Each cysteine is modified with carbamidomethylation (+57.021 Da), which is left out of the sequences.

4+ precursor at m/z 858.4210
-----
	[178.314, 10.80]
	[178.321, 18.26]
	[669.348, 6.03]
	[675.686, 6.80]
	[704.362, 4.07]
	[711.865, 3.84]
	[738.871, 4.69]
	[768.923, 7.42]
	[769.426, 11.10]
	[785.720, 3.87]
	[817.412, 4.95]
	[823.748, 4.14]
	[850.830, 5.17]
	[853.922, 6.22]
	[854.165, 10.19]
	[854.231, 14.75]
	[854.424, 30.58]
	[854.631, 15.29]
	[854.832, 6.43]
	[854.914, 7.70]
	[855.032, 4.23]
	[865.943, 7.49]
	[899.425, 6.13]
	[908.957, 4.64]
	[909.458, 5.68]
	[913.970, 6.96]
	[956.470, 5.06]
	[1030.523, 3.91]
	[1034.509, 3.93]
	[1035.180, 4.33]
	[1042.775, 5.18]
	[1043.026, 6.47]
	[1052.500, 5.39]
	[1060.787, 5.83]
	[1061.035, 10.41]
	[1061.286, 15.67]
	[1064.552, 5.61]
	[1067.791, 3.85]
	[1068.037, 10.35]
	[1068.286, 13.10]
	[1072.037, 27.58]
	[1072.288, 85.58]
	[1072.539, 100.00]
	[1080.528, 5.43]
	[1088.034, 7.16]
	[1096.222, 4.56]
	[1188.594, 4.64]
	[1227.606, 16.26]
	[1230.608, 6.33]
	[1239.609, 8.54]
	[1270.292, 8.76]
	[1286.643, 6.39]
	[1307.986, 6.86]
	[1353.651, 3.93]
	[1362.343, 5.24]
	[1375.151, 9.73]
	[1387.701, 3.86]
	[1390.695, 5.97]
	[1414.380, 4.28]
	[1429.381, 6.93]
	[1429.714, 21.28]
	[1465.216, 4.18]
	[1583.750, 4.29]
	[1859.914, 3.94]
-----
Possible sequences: {"LFQWYHEALNAFLNTCPTGNALQHQFGPR": "60%"}
Precursor neutral mass: 3429.655 Da
Fragment matches:
ion	m/z
z7+H	854.42
parent-NH3++++	854.17
parent-H2O++++	853.92
y16++	899.43
c11	1390.70
b13++	817.41
b9	1188.59
y13++	711.87

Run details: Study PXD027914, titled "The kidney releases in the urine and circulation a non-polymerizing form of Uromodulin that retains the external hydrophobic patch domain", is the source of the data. Experimental condition: organism: Homo sapiens; method: Orbitrap Fusion Lumos, trypsin digest, EThcD. Protease used: trypsin. Fragmentation mode: EThcD.